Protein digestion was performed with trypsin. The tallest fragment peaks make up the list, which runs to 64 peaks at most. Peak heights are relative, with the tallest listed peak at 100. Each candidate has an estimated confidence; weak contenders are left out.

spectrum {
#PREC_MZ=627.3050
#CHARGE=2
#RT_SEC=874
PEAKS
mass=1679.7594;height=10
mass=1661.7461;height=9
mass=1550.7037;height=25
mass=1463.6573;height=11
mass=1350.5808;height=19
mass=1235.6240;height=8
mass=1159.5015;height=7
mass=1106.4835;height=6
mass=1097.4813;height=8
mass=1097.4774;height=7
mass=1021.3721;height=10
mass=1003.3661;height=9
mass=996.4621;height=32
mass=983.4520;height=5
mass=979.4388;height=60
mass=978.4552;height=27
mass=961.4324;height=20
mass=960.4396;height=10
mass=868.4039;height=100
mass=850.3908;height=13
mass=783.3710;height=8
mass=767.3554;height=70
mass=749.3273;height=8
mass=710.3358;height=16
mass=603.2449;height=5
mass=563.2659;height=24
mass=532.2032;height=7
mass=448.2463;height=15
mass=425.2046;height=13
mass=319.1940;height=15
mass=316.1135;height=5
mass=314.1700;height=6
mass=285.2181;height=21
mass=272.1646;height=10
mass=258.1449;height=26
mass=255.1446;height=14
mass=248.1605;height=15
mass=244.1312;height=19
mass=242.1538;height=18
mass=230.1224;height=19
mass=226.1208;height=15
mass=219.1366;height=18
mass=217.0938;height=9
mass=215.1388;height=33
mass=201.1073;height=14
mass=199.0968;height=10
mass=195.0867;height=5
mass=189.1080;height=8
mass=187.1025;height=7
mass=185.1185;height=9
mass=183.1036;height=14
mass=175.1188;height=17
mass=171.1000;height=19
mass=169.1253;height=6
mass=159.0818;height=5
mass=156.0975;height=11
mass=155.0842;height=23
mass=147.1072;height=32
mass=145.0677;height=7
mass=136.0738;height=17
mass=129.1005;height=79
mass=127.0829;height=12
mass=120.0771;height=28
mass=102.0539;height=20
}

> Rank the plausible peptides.
  SGIQTGFDEATK	99%

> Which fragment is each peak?
- y_8+, 868.4039
- y_1-H2O+, 129.1005
- y_7+, 767.3554
- y_9-NH3+, 979.4388
- y_9+, 996.4621
- y_9-H2O+, 978.4552
- b_3+, 258.1449
- y_5+, 563.2659
- imm. E, 102.0539
- y_6+, 710.3358
- y_3+, 319.1940
- y_2+, 248.1605
- y_8-H2O+, 850.3908
- int DEA, 316.1135

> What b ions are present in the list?
b3.

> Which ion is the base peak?
m/z: 868.4039 | Ion: y_8+ | Description: the last 8 residues (TGFDEATK), charge 1+

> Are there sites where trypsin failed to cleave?
The peptide contains none.

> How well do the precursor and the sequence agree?
Using the theoretical m/z of 627.3040, one obtains an error of +1.5 ppm.